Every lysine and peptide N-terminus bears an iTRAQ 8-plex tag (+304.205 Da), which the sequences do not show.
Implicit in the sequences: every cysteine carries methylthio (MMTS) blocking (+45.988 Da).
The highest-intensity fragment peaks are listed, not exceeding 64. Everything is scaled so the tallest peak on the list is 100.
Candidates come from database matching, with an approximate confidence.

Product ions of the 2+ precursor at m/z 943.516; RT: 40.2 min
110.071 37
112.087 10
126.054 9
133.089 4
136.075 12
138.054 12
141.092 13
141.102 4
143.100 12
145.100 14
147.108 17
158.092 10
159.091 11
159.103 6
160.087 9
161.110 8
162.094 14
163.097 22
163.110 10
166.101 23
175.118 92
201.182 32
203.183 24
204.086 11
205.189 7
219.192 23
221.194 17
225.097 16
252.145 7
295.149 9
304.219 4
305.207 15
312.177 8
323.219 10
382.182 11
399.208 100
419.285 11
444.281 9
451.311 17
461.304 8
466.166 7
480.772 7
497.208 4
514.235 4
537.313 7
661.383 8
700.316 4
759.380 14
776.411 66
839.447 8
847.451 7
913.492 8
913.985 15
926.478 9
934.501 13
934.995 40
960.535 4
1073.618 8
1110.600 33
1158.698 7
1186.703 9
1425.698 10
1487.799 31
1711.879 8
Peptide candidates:
  RAEDALLLWN(deam)SHR, probability 0.99
Precursor neutral mass: 1885.017 Da
Assigned peaks: 175.118 -> y1, 312.177 -> y2, 399.208 -> y3, 514.235 -> y4, 700.316 -> y5, 926.478 -> y7, 1110.600 -> y9, 1425.698 -> y12, 461.304 -> b1, 661.383 -> b3, 776.411 -> b4, 847.451 -> b5, 960.535 -> b6, 480.772 -> b6²⁺, 1073.618 -> b7, 537.313 -> b7²⁺, 1186.703 -> b8, 1487.799 -> b10, 1711.879 -> b12, 158.092 -> y1-NH3, 295.149 -> y2-NH3, 382.182 -> y3-NH3, 497.208 -> y4-NH3, 759.380 -> b4-NH3, 934.501 -> prec-H2O²⁺, 934.995 -> prec-NH3²⁺, 225.097 -> internal-SH, 110.071 -> Imm-H, 112.087 -> Imm-R-NH3, 159.091 -> Imm-W

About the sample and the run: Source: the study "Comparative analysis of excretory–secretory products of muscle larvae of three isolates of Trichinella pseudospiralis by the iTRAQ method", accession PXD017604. The sample was taken from Trichinella pseudospiralis. Conditions of this sample: material: excretory-secretory products of muscle larvae; time: muscle larva stage; isolates mixed: USA, Australia, Russia (2 channels each). Proteins were proteolysed with trypsin. Tandem mass spectra were obtained on Q Exactive.